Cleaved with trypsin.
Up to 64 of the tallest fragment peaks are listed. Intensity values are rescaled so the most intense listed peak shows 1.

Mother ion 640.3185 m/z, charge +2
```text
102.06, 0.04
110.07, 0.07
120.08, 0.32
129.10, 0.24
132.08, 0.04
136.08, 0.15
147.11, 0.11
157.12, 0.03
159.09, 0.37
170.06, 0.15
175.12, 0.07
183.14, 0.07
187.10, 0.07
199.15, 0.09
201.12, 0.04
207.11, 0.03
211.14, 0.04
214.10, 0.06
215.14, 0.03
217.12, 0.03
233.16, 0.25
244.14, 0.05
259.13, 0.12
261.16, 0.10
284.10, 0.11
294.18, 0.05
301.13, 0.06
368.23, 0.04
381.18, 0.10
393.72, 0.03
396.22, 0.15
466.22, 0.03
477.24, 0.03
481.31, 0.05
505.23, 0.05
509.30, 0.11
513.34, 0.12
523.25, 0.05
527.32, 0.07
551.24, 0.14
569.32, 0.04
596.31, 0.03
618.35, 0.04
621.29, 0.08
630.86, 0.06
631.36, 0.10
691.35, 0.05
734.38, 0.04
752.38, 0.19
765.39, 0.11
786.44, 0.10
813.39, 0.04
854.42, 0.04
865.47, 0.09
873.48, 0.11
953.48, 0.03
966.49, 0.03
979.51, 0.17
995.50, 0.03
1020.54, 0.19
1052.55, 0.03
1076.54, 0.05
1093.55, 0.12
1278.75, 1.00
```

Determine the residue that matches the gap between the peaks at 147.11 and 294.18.
Observed difference: 147.07. Matching residue: phenylalanine (F). Residue mass: 147.07.

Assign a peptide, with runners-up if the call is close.
WNNLLEESFK
Conf.: 99%

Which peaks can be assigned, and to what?
- y1, 147.11
- y2, 294.18
- y6, 752.38
- y7, 865.47
- y8, 979.51
- y9, 1093.55
- b2, 301.13
- y5-H2O, 621.29
- y6-H2O, 734.38
- y9-NH3, 1076.54
- b2-NH3, 284.10
- immonium E, 102.06
- immonium F, 120.08
- immonium W, 159.09

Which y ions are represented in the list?
y1, y2, y6, y7, y8 and y9.